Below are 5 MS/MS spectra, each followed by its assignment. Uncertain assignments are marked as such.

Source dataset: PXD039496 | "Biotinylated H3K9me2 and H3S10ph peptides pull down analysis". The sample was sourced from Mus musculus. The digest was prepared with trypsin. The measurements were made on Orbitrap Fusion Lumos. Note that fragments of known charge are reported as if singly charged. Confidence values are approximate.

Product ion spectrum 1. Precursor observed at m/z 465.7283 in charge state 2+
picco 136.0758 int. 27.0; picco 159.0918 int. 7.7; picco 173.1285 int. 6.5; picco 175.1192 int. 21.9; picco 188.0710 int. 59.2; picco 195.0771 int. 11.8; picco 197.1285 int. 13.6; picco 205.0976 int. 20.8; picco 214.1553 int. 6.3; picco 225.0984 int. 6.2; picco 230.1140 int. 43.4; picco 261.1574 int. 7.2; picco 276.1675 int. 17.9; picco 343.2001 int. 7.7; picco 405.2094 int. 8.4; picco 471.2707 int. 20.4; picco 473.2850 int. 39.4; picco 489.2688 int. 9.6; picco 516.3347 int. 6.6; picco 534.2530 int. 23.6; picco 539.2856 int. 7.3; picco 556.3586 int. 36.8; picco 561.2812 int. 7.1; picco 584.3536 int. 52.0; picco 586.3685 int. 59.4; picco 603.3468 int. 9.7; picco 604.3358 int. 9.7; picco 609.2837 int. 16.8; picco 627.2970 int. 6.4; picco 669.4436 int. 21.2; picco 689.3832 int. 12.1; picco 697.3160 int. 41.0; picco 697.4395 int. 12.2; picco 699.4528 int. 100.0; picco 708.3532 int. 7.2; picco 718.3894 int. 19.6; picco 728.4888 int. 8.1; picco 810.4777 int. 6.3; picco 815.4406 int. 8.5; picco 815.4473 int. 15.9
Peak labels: 159.0918 W immonium; 205.0976 y1; 405.2094 y3; 609.2837 b6-H2O; 627.2970 b6; 708.3532 b7-H2O
Suggested sequence: MGHTVTVW (65%)

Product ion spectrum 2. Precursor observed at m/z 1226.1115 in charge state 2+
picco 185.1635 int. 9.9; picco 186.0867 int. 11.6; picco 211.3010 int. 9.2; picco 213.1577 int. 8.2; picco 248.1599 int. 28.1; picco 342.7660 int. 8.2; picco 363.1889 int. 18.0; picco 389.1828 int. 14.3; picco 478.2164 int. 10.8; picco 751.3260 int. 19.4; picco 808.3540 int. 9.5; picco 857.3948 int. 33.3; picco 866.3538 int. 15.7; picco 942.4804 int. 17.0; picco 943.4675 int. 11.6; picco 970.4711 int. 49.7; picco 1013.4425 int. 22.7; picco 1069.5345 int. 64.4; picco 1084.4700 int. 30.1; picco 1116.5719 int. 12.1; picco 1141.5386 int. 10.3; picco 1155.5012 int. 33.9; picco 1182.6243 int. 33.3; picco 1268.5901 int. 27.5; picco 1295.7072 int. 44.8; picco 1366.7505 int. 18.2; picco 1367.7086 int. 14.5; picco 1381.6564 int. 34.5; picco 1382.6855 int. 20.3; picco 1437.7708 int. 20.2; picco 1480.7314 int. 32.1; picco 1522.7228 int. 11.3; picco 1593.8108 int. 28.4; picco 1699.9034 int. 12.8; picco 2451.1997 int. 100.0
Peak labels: 185.1635 int LV-CO; 186.0867 int AN; 213.1577 int LV; 248.1599 y2; 363.1889 y3; 478.2164 y4; 751.3260 y6; 857.3948 b8; 866.3538 y7; 942.4804 a9; 970.4711 b9; 1013.4425 y8; 1069.5345 b10; 1084.4700 y9; 1155.5012 y10; 1182.6243 b11; 1268.5901 y11; 1295.7072 b12; 1366.7505 b13; 1381.6564 y12; 1437.7708 b14; 1480.7314 y13; 1593.8108 y14; 1699.9034 b16
Suggested sequence: VANGQYSHLVLLAAFDC(+57.02)IDDTK isolated at M+1 (99%)
Molecular formula: C108H168N28O35S

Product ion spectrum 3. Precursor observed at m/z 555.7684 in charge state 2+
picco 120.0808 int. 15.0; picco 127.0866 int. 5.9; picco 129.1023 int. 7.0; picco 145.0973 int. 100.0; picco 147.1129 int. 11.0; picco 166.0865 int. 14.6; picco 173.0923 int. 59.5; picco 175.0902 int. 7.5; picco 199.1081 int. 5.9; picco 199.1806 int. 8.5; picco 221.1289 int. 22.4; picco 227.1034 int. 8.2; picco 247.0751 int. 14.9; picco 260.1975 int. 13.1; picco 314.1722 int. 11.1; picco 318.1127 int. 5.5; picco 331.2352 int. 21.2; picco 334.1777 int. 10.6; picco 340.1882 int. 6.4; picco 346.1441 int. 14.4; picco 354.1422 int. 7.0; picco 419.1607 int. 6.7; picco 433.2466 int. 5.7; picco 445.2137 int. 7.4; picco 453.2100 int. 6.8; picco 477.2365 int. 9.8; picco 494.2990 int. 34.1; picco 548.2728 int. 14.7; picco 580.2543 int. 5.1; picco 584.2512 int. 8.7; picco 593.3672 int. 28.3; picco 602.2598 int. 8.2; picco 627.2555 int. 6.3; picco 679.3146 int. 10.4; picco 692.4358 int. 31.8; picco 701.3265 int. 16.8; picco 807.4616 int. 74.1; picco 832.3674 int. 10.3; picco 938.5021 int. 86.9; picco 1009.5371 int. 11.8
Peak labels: 120.0808 F immonium; 166.0865 y1; 221.1289 a2; 584.2512 b5-H2O; 602.2598 b5; 701.3265 b6; 832.3674 b7
Suggested sequence: TFTDHVMLF (75%)

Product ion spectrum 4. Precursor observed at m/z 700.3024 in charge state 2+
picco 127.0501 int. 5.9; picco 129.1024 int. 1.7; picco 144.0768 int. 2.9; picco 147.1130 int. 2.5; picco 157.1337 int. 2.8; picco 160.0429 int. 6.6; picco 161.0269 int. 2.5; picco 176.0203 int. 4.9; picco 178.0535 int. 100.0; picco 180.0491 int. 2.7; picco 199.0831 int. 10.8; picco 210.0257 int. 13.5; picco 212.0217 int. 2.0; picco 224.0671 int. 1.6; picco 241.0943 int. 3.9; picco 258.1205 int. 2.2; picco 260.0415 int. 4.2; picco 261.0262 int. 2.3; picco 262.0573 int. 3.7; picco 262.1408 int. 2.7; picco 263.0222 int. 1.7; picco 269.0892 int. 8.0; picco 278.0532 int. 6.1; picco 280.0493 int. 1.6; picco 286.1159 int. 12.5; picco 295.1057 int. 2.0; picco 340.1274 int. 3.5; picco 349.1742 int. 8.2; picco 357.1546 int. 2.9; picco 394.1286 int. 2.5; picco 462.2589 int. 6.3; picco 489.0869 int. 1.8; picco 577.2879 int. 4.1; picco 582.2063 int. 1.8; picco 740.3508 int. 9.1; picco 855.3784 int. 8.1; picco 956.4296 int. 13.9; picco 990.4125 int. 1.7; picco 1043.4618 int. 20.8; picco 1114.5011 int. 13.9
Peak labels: 129.1024 y1-H2O; 144.0768 a1; 147.1130 y1; 258.1205 a2; 262.1408 y2; 269.0892 b2-NH3; 286.1159 b2; 340.1274 b3-NH3; 349.1742 y3; 357.1546 b3; 394.1286 int DYD; 462.2589 y4; 577.2879 y5; 740.3508 y6; 855.3784 y7; 956.4296 y8; 1043.4618 y9; 1114.5011 y10
Suggested sequence: (+57.02)-NNASTDYDLSDK (60%)

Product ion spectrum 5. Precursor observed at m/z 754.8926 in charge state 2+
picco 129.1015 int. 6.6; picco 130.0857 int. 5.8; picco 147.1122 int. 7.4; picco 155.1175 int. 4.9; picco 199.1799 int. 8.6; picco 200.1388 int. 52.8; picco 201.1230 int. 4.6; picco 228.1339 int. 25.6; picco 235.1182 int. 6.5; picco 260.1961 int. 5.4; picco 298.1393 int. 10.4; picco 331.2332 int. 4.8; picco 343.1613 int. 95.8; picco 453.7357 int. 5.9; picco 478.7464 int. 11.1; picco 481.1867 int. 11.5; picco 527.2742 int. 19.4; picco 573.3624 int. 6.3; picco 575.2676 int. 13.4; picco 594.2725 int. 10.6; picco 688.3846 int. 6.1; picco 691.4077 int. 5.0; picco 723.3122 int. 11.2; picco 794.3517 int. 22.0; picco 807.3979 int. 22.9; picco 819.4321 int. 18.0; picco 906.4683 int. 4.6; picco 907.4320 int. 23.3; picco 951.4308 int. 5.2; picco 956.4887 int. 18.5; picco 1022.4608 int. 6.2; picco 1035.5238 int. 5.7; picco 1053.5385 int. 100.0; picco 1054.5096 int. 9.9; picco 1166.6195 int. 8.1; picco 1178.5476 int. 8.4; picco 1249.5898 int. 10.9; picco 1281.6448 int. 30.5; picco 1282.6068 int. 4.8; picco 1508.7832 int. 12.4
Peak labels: 129.1015 y1-H2O; 130.0857 y1-NH3; 147.1122 y1; 200.1388 a2; 228.1339 b2; 235.1182 int PH; 260.1961 y2; 331.2332 y3; 343.1613 b3; 478.7464 y8^2; 481.1867 int PHMD; 527.2742 y9^2; 573.3624 y5; 594.2725 int PHMDI; 688.3846 y6; 723.3122 int PHMDIE; 819.4321 y7; 956.4887 y8; 1035.5238 y9-H2O; 1053.5385 y9; 1166.6195 y10; 1178.5476 b10; 1249.5898 b11; 1281.6448 y11; 1508.7832 parent
Suggested sequence: (+57.02)-AVDIPHMDIEALK (70%)